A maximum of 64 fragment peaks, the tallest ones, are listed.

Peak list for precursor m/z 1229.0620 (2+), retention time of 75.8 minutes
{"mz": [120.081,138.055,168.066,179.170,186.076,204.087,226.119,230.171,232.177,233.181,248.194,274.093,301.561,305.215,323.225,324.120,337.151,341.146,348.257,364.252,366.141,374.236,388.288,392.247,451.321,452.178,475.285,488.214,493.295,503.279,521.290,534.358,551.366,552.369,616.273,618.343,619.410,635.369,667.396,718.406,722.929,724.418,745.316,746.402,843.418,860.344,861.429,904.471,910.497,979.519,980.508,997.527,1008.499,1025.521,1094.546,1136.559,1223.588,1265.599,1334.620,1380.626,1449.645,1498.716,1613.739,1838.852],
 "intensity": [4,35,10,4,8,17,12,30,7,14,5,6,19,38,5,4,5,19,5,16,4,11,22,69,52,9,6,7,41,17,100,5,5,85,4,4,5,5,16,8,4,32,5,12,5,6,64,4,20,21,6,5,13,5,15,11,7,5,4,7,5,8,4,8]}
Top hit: (+304.21)-SEPQDFQEDS(+79.97)WGDTK(+304.21), 0.99
Molecular formula: C91[13C]14H156N21[15N]4O40P
Calculated mass: 2456.1030 Da
Precursor mass error: +2.6 ppm
Share of listed intensity explained: 73%
Cleavages seen: 14 of 14
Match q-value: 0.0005
Precursor neutral mass: 2456.109 Da
Stretches of unproven order: none
Peaks accounted for: y1 at 451.321; y2 at 552.369; y3 at 667.396; y4 at 724.418; y5 at 910.497; b1 at 392.247; b2 at 521.290; b3 at 618.343; b4 at 746.402; b5 at 861.429; b6 at 1008.499; b7 at 1136.559; b8 at 1265.599; b9 at 1380.626; y2-H2O at 534.358; y6-H3PO4 at 979.519; y7-H3PO4 at 1094.546; y8-H3PO4 at 1223.588; y10-H3PO4 at 1498.716; y11-H3PO4 at 1613.739; y13-H3PO4 at 1838.852; b2-H2O at 503.279; b5-H2O at 843.418; a1 at 364.252; a2 at 493.295; a4 at 718.406; a6 at 980.508; int. PQ at 226.119; int. PQD at 341.146; int. PQDF at 488.214; int. PQDFQ at 616.273; int. PQDFQE at 745.316; immonium F at 120.081; tag ion at 305.215

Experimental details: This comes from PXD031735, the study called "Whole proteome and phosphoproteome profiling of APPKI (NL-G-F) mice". The sample is from Mus musculus. Proteolysis was carried out with trypsin. How were the spectra acquired? On Q Exactive HF, using HCD.